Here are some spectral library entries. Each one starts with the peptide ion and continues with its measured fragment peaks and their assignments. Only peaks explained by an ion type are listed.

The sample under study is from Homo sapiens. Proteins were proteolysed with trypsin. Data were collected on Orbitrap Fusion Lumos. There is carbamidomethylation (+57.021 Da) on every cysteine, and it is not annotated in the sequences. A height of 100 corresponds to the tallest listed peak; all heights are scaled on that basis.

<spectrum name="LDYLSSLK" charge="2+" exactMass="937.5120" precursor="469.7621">
<MZ>129.102 130.086 136.075 147.113 201.123 229.118 242.186 249.160 251.103 260.197 270.145 277.155 279.098 288.156 347.229 364.187 392.182 416.251 434.261 451.219 479.214 529.334 547.345 692.396 710.407 807.424 825.434</MZ>
<int>8 5 55 15 46 40 2 12 6 14 9 9 8 3 19 4 16 4 60 4 3 3 43 4 100 8 98</int>
<label>"y(1)-H2O" "y(1)-NH3" "imm. Y" "y(1)" "a(2)" "b(2)" "y(2)-H2O" "internal YL-CO" "internal DY-CO" "y(2)" "internal LSS-H2O" "internal YL" "internal DY" "internal LSS" "y(3)" "a(3)" "b(3)" "y(4)-H2O" "y(4)" "internal YLSS" "internal DYLS" "y(5)-H2O" "y(5)" "y(6)-H2O" "y(6)" "y(7)-H2O" "y(7)"</label>
</spectrum>
Est. probability: 0.99

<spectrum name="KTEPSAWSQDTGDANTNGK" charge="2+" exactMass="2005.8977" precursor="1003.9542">
<MZ>204.133 318.176 359.193 419.224 604.304 614.320 877.389 992.431 995.452 1207.517 1393.618 1648.714</MZ>
<int>57 66 53 34 50 69 57 48 46 100 49 79</int>
<label>"y(2)" "y(3)" "b(3)" "y(4)" "y(6)" "b(6)" "y(9)" "y(10)" "precursor-NH3^2" "y(12)" "y(13)" "y(16)"</label>
</spectrum>
Est. probability: 0.99